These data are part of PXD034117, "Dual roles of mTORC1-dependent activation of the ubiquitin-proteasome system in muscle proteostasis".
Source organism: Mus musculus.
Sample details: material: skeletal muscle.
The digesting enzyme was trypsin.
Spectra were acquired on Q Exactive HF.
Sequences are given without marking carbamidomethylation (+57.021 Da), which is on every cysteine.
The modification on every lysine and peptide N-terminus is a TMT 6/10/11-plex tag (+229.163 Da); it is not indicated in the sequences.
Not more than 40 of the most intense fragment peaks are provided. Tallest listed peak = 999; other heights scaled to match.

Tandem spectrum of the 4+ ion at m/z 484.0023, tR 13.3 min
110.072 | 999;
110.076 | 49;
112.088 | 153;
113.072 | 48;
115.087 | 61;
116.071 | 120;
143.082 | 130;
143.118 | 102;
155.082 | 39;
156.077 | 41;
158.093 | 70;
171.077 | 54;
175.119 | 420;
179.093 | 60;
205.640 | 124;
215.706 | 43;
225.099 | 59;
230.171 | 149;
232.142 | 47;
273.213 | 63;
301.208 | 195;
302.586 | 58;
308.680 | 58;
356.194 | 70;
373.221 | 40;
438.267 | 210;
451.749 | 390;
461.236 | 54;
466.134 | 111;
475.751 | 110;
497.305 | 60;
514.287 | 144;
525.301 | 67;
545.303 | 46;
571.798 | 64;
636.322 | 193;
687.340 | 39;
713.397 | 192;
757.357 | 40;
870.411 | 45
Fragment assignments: 110.072 (imm(H)) | 112.088 (imm(R-NH3)) | 115.087 (AA-CO internal) | 143.082 (AA internal) | 158.093 (y1-NH3) | 175.119 (y1) | 225.099 (HS internal) | 230.171 (tag ion) | 273.213 (a1) | 301.208 (b1) | 356.194 (y3-NH3) | 373.221 (y3) | 438.267 (b2) | 497.305 (a3) | 514.287 (y10++) | 525.301 (b3) | 545.303 (y5) | 571.798 (y11++) | 636.322 (y12++) | 713.397 (y7)
ID: AHSHEDASRPAATPTR (0.99)
Modifications: only the fixed ones; Backbone bonds with an ion: 10 of 15; Protein's organism: Mus musculus; Order not shown by the fragments: A7-R9, P10-A11, A12-T13, P14-T15